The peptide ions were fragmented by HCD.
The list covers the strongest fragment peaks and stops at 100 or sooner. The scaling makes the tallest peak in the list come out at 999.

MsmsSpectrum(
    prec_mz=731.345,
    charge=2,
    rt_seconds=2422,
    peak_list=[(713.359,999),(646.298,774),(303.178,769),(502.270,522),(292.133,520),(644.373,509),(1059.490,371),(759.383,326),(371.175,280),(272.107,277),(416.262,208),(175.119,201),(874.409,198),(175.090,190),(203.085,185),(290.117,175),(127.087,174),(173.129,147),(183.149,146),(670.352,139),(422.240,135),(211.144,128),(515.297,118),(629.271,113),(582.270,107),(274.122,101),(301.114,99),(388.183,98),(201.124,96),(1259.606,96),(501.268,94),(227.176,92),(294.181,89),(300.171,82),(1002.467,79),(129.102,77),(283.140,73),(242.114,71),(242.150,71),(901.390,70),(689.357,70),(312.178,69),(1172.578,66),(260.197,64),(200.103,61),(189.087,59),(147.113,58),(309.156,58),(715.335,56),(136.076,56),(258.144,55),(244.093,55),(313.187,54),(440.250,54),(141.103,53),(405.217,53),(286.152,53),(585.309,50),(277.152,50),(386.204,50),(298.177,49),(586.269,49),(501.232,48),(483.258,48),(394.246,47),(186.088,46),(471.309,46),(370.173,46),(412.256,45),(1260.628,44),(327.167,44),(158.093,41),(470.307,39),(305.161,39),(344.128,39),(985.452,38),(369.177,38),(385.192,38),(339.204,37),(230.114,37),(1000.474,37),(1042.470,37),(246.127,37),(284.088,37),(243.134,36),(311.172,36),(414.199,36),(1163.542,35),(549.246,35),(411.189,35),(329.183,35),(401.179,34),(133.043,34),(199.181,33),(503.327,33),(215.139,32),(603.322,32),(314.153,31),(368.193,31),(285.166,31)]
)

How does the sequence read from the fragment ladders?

Charge 2+ and m/z 731.345 put the neutral mass of the precursor at 1460.675 Da.

Reading from the C-terminal end, the y series starts at water plus a proton (19.018):
y1 175.119: +156.101 = R
y2 303.178: +128.059 = Q
y4 549.246: +246.068 = a gap that may be D + M (this step gives no order)
y5 646.298: +97.052 = P
y6 759.383: +113.085 = L/I
y7 874.409: +115.026 = D
y8 1002.467: +128.058 = Q
y9 1059.490: +57.023 = G
y10 1172.578: +113.088 = L/I
y11 1259.606: +87.028 = S
Delta (MH+ - last y): 202.08 = a gap that may be A + M, or D + S, or T + T (this step gives no order)

b-ion ladder, read starting at the N-terminus, from a single proton (1.007):
b2 203.085: +202.078 = a gap that may be A + M, or D + S, or T + T (this step gives no order)
b3 290.117: +87.032 = S

From these steps alone: [202.078 Da]SLGQDLP[246.068 Da]QR. L stands for leucine or isoleucine, which have the same mass.

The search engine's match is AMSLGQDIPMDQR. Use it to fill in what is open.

AM weighs 202.078, for the gap of 202.078.
MD weighs 246.067, for the gap of 246.068.
Its calculated mass is 1460.675 Da, and the precursor gives 1460.675.

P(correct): 99%
Fragment ions:
- y(1)-NH3, 158.093
- a(2), 175.090
- y(1), 175.119
- b(2), 203.085
- int. SLG, 258.144
- b(3)-H2O, 272.107
- y(2)-H2O, 285.166
- y(2)-NH3, 286.152
- b(3), 290.117
- int. GQD, 301.114
- y(2), 303.178
- int. PMD, 344.128
- b(4)-H2O, 385.192
- int. SLGQ, 386.204
- y(3)-NH3, 401.179
- int. LGQD, 414.199
- y(4), 549.246
- y(5)-NH3, 629.271
- y(5), 646.298
- y(6), 759.383
- y(7), 874.409
- y(8), 1002.467
- y(9)-NH3, 1042.470
- y(9), 1059.490
- y(10), 1172.578
- y(11), 1259.606